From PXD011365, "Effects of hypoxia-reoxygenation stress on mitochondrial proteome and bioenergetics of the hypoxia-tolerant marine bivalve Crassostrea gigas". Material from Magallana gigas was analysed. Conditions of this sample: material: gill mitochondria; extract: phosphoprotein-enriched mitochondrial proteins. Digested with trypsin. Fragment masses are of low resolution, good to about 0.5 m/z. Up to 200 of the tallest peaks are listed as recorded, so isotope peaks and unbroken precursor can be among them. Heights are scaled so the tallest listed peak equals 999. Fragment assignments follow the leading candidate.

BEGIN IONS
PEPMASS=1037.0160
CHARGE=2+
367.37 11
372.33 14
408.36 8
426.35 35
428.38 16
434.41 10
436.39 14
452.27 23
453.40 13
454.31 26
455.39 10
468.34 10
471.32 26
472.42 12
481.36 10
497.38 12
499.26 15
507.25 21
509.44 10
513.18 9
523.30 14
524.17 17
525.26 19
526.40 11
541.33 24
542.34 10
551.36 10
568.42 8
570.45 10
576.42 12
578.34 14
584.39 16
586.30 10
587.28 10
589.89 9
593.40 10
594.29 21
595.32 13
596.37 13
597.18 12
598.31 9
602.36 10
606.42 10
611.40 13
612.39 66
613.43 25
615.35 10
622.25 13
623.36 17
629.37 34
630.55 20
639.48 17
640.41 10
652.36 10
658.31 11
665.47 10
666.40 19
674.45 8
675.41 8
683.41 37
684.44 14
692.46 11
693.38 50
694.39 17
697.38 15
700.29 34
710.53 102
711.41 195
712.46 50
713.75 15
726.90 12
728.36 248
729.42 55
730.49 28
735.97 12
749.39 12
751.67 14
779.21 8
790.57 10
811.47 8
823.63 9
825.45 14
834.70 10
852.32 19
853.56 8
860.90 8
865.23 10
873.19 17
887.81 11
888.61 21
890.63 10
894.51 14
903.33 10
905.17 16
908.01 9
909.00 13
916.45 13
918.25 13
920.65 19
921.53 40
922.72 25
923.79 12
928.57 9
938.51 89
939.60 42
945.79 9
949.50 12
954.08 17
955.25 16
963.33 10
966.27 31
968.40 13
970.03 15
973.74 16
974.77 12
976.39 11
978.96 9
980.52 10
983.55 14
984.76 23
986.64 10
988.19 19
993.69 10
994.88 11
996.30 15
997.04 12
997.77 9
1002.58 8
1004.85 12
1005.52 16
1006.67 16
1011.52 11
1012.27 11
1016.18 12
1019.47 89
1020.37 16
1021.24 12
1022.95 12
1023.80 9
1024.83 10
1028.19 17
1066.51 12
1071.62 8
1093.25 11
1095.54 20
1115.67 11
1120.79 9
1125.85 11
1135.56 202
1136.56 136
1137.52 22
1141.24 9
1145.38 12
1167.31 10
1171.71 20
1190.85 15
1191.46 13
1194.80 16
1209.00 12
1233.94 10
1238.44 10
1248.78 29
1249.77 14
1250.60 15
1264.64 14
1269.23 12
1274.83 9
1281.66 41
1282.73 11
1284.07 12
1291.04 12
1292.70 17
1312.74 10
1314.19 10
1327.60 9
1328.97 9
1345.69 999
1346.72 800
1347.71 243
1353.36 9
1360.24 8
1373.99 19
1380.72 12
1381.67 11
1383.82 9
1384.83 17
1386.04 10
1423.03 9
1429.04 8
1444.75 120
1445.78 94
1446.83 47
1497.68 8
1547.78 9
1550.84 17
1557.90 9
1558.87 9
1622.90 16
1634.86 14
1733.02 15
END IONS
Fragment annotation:
y(4): 452.27
y(11): 1135.56
y(12) +L: 1248.78
y(13) +P: 1345.69
y(14) +V: 1444.75
y(19)++: 966.27
b(7): 629.37
b(8) +V: 728.36
b(10) +PL: 938.51
b(7)-NH3: 612.39
b(8)-H2O: 710.53
b(8)-NH3: 711.41
b(10)-NH3: 921.53
a(8): 700.29
b(7)-NH3 isotope: 613.43
b(8)-NH3 isotope: 712.46
b(8) isotope: 729.42
b(10)-NH3 isotope: 922.72
b(10) isotope: 939.60
y(11) isotope: 1136.56
y(12) isotope: 1249.77
y(13) isotope: 1346.72
y(14) isotope: 1445.78
Putative peptide: AADSGNLVPLPGETVEASAM[Oxidation]K [probable]
Mods: oxidation on M20 | Theoretical neutral mass: 2072.0096 Da | Precursor error: +3.8 ppm | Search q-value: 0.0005 | Precursor neutral mass: 2072.017 Da | Residues the ladder does not order: D3-L7, P11-A17, S18-K21